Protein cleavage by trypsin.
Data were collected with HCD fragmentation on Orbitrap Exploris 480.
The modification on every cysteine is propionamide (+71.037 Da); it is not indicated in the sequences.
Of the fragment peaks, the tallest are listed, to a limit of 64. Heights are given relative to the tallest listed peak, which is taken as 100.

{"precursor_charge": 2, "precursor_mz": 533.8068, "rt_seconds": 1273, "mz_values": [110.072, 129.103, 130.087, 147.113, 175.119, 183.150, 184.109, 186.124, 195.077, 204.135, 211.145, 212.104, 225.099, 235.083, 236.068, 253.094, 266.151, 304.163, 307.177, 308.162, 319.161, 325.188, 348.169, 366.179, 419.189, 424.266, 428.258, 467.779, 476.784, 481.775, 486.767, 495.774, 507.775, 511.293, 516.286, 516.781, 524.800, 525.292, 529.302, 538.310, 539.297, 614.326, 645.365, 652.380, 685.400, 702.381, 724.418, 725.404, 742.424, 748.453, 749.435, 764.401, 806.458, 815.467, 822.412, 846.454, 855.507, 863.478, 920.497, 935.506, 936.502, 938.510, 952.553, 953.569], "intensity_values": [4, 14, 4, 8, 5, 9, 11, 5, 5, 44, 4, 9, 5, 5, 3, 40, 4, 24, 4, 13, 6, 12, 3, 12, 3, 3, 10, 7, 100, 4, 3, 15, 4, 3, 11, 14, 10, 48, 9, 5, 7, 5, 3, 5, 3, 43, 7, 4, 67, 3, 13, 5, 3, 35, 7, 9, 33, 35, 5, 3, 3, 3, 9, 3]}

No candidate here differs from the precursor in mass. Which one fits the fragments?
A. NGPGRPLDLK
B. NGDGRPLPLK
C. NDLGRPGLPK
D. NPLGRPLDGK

NPLGRPLDGK, choice D. Matched b and y ions per candidate: 4 for A, 4 for B, 4 for C and 16 for D.

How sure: 99%
Assignments: 129.10 y1-H2O | 130.09 y1-NH3 | 147.11 y1 | 183.15 int(PL-CO) | 184.11 a2 | 186.12 y2-H2O | 195.08 b2-NH3 | 204.14 y2 | 211.15 int(PL) | 212.10 b2 | 307.18 b3-H2O | 308.16 b3-NH3 | 319.16 y3 | 325.19 b3 | 424.27 int(PLGR) | 428.26 y8++ | 467.78 y9-H2O++ | 476.78 y9++ | 511.29 y5-H2O | 524.80 precursor-H2O++ | 525.29 precursor-NH3++ | 529.30 y5 | 538.31 b5 | 685.40 y6 | 724.42 y7-H2O | 725.40 y7-NH3 | 742.42 y7 | 748.45 b7 | 846.45 b8-NH3 | 855.51 y8 | 863.48 b8 | 920.50 b9 | 952.55 y9